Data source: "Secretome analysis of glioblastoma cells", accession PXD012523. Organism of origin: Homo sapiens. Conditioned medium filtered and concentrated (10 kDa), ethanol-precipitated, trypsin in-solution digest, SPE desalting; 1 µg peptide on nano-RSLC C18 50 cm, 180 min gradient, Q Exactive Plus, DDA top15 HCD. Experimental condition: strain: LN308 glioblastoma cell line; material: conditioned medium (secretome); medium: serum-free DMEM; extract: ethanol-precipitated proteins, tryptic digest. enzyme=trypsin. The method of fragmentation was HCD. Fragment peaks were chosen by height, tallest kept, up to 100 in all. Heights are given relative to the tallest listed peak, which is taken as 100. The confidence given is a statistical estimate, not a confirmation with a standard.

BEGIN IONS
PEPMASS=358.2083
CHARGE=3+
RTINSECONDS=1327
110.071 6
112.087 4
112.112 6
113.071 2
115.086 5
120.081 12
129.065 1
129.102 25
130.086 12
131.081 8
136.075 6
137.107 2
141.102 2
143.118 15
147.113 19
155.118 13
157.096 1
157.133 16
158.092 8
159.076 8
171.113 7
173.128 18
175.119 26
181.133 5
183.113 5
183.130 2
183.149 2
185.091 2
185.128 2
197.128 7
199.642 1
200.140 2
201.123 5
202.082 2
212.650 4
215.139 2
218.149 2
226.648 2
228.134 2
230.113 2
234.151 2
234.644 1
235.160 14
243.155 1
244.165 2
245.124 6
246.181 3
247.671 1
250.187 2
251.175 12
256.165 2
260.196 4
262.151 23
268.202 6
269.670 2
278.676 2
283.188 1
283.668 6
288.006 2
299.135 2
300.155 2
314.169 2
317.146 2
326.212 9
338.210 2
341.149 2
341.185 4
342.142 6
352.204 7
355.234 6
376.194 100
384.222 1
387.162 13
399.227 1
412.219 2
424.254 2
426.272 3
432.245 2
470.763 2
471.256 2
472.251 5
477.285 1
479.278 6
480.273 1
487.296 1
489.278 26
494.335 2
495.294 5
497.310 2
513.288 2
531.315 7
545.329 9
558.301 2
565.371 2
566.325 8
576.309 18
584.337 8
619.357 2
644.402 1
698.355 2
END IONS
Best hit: (+26)-LKSAASLNSR
Chance of being right: 0.80
Other candidates: anything else (0.20)
What each peak is:
* 175.119 = y1
* 262.151 = y2
* 376.194 = y3
* 489.278 = y4
* 576.309 = y5
* 268.202 = b2
* 355.234 = b3
* 426.272 = b4
* 497.310 = b5
* 584.337 = b6
* 158.092 = y1-NH3
* 245.124 = y2-NH3
* 472.251 = y4-NH3
* 558.301 = y5-H2O
* 251.175 = b2-NH3
* 338.210 = b3-NH3
* 566.325 = b6-H2O
* 283.668 = b6-H2O++
* 112.112 = a1
* 352.204 = parent-H2O+++
* 131.081 = internal SA-CO
* 159.076 = internal SA
* 173.128 = internal SL-CO
* 183.113 = internal SL-H2O
* 200.140 = internal LN-CO
* 201.123 = internal SL
* 202.082 = internal NS
* 228.134 = internal LN
* 230.113 = internal SAA
* 317.146 = internal SAAS
* 112.087 = immonium R-NH3